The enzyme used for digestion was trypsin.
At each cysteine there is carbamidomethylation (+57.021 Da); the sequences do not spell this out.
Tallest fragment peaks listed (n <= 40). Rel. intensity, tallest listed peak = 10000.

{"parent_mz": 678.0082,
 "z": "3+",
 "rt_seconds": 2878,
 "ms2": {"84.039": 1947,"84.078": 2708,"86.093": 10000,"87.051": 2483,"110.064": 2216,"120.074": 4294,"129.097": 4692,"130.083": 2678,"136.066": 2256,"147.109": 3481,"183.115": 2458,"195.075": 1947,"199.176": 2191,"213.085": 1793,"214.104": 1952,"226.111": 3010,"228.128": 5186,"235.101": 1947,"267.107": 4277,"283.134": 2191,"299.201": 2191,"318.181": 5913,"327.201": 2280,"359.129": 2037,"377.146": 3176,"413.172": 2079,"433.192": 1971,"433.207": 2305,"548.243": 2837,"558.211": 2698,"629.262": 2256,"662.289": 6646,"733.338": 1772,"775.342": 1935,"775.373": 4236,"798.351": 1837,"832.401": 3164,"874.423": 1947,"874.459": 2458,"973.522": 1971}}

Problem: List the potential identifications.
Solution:
  LNENDFVVGAVVINDDGNK (99%)

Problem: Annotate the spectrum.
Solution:
147.109 y1
318.181 y3
433.207 y4
548.243 y5
662.289 y6
775.373 y7
874.423 y8
973.522 y9
228.128 b2
733.338 b6
832.401 b7
130.083 y1-NH3
86.093 a1
359.129 internal END